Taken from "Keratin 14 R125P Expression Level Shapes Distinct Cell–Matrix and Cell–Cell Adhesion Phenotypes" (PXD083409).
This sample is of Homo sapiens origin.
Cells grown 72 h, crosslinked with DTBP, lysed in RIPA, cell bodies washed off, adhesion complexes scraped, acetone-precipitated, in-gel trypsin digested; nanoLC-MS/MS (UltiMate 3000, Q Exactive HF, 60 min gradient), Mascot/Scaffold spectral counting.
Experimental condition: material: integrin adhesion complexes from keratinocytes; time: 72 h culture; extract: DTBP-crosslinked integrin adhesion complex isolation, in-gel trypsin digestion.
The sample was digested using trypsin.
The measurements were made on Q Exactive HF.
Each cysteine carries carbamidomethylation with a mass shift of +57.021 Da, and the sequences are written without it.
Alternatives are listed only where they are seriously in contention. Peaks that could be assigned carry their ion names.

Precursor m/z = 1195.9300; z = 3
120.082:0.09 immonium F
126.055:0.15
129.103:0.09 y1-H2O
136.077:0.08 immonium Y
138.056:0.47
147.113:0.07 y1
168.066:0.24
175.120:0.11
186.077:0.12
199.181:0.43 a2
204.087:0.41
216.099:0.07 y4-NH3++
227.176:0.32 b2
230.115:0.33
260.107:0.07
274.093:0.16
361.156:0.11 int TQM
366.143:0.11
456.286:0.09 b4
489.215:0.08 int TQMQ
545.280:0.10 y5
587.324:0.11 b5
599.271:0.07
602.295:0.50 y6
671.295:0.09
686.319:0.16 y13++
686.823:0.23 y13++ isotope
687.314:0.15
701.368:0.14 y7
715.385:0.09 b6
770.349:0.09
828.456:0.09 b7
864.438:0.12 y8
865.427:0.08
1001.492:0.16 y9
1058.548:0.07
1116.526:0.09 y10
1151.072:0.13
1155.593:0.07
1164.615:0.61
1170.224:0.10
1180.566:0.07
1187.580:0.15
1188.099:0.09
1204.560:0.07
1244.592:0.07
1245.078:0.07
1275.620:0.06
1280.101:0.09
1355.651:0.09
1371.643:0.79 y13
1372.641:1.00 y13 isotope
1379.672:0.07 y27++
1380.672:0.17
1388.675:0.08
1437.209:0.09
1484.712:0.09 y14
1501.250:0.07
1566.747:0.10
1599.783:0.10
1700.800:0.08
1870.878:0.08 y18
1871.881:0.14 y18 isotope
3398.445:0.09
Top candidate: LITQMQLSLAESEASLGNTNIPASDHYVGPN(-nh3)GFK (confidence 0.35) / another sequence or form (confidence 0.65)
Measured neutral mass: 3584.768 Da